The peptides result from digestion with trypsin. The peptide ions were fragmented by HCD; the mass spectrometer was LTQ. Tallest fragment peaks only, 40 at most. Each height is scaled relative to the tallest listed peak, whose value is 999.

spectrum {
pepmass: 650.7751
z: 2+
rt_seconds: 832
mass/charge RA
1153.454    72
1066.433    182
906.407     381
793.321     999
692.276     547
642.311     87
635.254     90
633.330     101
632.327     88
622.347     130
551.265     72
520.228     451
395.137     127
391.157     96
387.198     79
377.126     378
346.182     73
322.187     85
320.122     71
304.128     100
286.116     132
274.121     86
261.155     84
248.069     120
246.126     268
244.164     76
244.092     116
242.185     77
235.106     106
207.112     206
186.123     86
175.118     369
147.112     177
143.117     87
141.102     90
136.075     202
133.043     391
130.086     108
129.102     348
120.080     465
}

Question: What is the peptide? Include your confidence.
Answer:
* FSC(+57.02)LTGDC(+71.04)GNR, good

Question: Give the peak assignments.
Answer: 120.080 immonium F, 133.043 immonium C(cam), 175.118 y1, 207.112 a2, 235.106 b2, 246.126 int. C(+57.02)L-CO, 248.069 int. SC(+57.02), 274.121 int. C(+57.02)L, 346.182 y3, 377.126 b3-H2O, 395.137 b3, 520.228 y4, 635.254 y5, 692.276 y6, 793.321 y7, 906.407 y8, 1066.433 y9

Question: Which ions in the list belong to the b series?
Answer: b2 and b3.

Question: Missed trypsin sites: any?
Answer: No.

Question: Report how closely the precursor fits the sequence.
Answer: Computed m/z 650.7741, giving +1.6 ppm error.

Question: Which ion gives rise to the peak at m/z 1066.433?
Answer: Assignment for m/z 1066.433: y9, i.e. the last 9 residues (CLTGDCGNR), charge 1+.